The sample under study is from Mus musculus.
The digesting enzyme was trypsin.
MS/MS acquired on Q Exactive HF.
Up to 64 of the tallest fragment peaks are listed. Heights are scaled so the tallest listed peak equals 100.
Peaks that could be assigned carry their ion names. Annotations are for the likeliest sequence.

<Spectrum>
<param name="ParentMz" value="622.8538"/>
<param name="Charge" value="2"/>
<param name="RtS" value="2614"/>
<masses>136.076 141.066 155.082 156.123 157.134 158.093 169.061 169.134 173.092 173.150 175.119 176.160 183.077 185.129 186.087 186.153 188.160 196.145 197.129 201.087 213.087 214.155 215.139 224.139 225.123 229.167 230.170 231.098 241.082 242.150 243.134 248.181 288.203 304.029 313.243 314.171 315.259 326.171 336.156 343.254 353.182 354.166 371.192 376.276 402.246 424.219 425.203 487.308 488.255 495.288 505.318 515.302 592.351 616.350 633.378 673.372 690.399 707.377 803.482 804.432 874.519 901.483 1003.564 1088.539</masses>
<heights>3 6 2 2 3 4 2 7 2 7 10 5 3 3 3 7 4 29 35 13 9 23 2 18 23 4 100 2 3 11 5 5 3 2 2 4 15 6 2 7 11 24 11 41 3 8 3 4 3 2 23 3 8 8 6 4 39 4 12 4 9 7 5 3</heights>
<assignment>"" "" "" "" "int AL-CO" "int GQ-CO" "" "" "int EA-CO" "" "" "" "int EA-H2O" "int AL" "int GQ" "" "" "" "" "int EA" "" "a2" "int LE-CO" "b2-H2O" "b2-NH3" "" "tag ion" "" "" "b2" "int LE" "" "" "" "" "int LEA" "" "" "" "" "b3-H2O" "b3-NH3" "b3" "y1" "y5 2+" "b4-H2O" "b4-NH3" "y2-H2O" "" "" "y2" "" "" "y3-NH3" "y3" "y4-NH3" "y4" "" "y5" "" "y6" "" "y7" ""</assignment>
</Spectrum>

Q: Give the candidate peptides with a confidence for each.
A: QLEALGQEK[+229.1629], 99%

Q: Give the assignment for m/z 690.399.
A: Ion y4 is the peak at m/z 690.399: the last 4 residues (GQEK), charge 1+.

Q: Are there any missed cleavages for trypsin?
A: None were missed.

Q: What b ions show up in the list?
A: b2 and b3.

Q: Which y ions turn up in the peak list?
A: y1, y2, y3, y4, y5, y6 and y7.